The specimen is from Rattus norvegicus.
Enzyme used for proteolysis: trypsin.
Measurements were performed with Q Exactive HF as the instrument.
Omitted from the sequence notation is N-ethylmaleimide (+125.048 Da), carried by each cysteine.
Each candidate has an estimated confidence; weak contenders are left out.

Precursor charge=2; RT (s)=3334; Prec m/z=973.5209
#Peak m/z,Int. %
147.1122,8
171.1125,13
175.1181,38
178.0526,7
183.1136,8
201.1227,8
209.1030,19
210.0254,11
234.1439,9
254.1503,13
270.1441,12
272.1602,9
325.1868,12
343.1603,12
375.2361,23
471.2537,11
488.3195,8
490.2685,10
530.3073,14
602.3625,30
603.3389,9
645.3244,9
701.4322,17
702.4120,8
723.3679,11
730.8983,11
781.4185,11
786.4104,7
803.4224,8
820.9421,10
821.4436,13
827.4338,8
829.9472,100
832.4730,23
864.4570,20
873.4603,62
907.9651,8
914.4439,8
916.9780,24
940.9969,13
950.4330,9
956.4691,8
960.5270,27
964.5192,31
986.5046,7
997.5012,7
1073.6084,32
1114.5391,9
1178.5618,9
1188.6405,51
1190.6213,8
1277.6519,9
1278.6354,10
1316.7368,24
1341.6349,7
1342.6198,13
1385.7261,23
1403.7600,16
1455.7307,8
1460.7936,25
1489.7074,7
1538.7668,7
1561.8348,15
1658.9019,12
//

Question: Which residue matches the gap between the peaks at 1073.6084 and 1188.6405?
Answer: Gap 115.0321: aspartate (D), residue mass 115.0269.

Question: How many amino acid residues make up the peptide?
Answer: The peptide is 18 residues long.

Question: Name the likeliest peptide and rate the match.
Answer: ISSPTGSKDLQMVNISLR 99%

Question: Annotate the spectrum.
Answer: 175.1181 -> y(1) | 375.2361 -> y(3) | 488.3195 -> y(4) | 602.3625 -> y(5) | 701.4322 -> y(6) | 832.4730 -> y(7) | 960.5270 -> y(8) | 1073.6084 -> y(9) | 1188.6405 -> y(10) | 1316.7368 -> y(11) | 1403.7600 -> y(12) | 1460.7936 -> y(13) | 730.8983 -> y(13)++ | 1561.8348 -> y(14) | 781.4185 -> y(14)++ | 1658.9019 -> y(15) | 829.9472 -> y(15)++ | 873.4603 -> y(16)++ | 916.9780 -> y(17)++ | 201.1227 -> b(2) | 986.5046 -> b(10) | 786.4104 -> b(15)++ | 820.9421 -> y(15)-H2O++ | 821.4436 -> y(15)-NH3++ | 864.4570 -> y(16)-H2O++ | 907.9651 -> y(17)-H2O++ | 183.1136 -> b(2)-H2O | 270.1441 -> b(3)-H2O | 964.5192 -> p-H2O++ | 343.1603 -> int. SPTG | 471.2537 -> int. PTGSK
Probably co-isolated: GITAFIVEKDM[Oxidation]PGFSTSK (2+, m/z 972.50): 147.1122 -> y(1) | 171.1125 -> b(2) | 234.1439 -> y(2) | 272.1602 -> b(3) | 490.2685 -> b(5) | 723.3679 -> y(7) | 1341.6349 -> y(12)